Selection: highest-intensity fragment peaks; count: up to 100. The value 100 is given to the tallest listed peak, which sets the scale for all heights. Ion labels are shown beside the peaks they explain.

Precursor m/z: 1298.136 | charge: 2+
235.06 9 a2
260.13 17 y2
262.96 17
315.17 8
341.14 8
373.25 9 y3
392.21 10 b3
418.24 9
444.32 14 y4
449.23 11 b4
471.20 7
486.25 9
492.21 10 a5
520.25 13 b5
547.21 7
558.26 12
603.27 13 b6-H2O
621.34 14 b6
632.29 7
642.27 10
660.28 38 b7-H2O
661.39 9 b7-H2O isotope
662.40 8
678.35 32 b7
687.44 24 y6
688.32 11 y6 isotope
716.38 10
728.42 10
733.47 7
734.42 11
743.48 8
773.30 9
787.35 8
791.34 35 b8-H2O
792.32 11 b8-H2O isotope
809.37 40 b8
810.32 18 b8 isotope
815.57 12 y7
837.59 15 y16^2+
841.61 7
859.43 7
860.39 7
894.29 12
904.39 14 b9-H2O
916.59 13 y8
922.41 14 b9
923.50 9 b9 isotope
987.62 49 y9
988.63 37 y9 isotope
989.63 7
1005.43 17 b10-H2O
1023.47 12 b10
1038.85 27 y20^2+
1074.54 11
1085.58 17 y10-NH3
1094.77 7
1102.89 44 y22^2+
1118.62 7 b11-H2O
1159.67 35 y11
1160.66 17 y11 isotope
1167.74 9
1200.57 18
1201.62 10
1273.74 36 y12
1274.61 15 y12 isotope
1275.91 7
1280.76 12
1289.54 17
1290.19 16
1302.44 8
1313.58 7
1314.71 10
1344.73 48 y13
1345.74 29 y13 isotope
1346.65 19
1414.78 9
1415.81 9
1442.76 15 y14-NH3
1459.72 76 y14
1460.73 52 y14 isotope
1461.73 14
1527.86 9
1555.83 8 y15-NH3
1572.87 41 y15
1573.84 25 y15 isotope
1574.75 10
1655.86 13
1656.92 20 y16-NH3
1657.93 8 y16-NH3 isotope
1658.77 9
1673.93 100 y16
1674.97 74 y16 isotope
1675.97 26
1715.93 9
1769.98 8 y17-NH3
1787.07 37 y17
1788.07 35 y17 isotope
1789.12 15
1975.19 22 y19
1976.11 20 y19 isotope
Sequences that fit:
#1 DFEGATGMITIDANGDATKNEAIIK (99%)
Modifications: none | Intensity explained: 74% | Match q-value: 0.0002 | Precursor neutral mass: 2594.257 Da

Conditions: Sample details: organism: enrichment culture (Acetobacterium wieringae and Comamonas sp.); material: cells; medium: H2/bicarbonate minimal medium; treatment: isoprene; time: 10 days. Protein digestion was performed with trypsin. Spectra from Orbitrap Fusion Lumos, fragmentation method HCD. Fragment m/z values are accurate only to about 0.5.